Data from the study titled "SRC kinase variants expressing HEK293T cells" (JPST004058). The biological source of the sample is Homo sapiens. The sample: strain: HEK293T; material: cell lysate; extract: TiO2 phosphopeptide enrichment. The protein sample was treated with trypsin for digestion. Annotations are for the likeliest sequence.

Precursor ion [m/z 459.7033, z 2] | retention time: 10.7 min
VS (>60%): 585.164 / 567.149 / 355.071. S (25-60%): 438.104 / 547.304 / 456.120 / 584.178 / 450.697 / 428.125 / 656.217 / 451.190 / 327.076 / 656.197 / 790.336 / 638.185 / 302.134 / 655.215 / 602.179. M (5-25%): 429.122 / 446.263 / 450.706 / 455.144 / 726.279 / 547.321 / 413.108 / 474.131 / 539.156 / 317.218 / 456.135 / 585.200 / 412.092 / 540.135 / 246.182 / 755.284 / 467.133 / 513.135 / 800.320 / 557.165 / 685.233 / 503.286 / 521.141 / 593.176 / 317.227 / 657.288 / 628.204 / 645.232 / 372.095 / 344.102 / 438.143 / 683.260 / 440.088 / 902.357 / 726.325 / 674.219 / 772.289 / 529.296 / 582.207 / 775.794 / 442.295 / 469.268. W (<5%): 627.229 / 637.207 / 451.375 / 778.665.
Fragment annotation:
y2: 246.182
y3: 317.218
y4: 446.263
y5: 547.304
y6: 790.336
b2: 372.095
b4: 602.179
b6: 772.289
y5-H2O: 529.296
b2-NH3: 355.071
b3-NH3: 456.120
b4-H2O: 584.178
b4-NH3: 585.164
b5-H2O: 655.215
b5-NH3: 656.197
a2: 344.102
prec-H2O 2+: 450.697
prec-NH3 2+: 451.190
int. TEA: 302.134
Best hit: QY[+79.9663]TEAVK (99%)
Formula: C37H60N9O16P
Calculated monoisotopic mass: 917.3896 Da
Precursor error: +2.7 ppm
Bond coverage: 6 of 6
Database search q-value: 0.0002
Protein: Mitochondrial import receptor subunit TOM34 (TOMM34, Q15785)